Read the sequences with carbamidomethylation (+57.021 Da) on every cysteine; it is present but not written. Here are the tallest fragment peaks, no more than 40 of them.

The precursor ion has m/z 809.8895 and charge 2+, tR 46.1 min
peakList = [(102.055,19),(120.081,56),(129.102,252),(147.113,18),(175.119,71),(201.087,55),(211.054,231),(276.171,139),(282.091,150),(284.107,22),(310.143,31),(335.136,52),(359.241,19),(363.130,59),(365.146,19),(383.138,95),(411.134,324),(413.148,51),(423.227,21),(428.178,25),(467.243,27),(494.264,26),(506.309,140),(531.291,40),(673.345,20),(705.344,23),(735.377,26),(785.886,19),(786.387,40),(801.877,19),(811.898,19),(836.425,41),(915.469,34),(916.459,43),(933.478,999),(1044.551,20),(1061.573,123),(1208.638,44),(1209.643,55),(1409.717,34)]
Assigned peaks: nothing assigned
Match: no reliable match
Observed mass: 1617.764 Da

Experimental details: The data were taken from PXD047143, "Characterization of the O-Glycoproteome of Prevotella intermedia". The sample derives from Prevotella intermedia ATCC 25611 = DSM 20706. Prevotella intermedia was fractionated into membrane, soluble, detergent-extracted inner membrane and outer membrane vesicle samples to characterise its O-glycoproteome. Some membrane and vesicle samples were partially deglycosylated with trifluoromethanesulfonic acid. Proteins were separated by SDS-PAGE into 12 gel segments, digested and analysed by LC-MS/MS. Sample details: strain: ATCC 25611. Digestion protease: trypsin. The measurements were made on Orbitrap Fusion Lumos.